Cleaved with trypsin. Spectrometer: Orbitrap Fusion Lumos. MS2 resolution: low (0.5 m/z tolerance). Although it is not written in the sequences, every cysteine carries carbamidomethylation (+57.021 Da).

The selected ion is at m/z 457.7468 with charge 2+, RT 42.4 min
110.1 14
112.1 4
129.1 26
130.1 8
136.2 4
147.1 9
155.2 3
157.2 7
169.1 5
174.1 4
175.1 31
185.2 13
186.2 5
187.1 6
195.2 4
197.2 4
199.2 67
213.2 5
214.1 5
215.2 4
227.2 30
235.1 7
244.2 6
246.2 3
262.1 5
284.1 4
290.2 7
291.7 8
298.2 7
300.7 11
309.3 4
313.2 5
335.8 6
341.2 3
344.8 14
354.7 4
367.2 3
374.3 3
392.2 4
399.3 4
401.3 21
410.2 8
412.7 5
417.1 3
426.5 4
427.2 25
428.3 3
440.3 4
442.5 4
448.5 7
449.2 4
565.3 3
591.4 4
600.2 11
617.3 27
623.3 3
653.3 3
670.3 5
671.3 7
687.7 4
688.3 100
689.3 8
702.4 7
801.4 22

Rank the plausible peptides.
LLAW[Trp->Kynurenin]HDR
Confidence: probable

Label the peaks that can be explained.
688.3 [y5], 199.2 [a2], 175.1 [y1], 227.2 [b2], 617.3 [y4], 427.2 [y3], 801.4 [y6], 401.3 [y6++], 110.1 [Imm-H], 344.8 [y5++], 600.2 [y4-NH3], 689.3 [y5 isotope], 410.2 [y3-NH3], 290.2 [y2], 671.3 [y5-NH3], 298.2 [b3], 670.3 [y5-H2O], 428.3 [y3 isotope]

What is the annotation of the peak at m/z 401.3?
Identity of m/z 401.3: y6++ - the last 6 residues (LAWHDR), charge 2+.

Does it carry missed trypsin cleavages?
No.